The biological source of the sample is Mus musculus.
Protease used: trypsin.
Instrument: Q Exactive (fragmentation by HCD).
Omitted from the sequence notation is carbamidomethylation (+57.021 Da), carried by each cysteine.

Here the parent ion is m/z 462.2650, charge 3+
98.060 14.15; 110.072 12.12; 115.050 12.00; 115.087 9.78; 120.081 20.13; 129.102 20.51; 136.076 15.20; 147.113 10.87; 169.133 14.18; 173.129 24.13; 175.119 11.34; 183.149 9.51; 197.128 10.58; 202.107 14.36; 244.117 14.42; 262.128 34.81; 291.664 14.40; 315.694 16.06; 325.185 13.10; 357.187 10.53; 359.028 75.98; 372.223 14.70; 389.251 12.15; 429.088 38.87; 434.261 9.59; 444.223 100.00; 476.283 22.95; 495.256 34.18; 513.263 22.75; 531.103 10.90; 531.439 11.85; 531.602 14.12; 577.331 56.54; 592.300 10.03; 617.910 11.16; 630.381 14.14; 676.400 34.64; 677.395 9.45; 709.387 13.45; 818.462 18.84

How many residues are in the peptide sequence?
The peptide has 12 residues.

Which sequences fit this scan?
{"NPITSPVVTSK[+114.0429]K": "confident"}

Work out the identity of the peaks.
129.10 (y1-H2O+) | 147.11 (y1+) | 325.19 (b3+) | 372.22 (y2-NH3+) | 389.25 (y2+) | 476.28 (y3+) | 495.26 (b5-H2O+) | 513.26 (b5+) | 577.33 (y4+) | 676.40 (y5+) | 709.39 (b7+)

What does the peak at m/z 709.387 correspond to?
Peak m/z 709.387 -> b7+: the first 7 residues (NPITSPV), charge 1+.

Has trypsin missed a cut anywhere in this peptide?
Missed cleavages: none.

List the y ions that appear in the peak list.
y1, y2, y3, y4 and y5.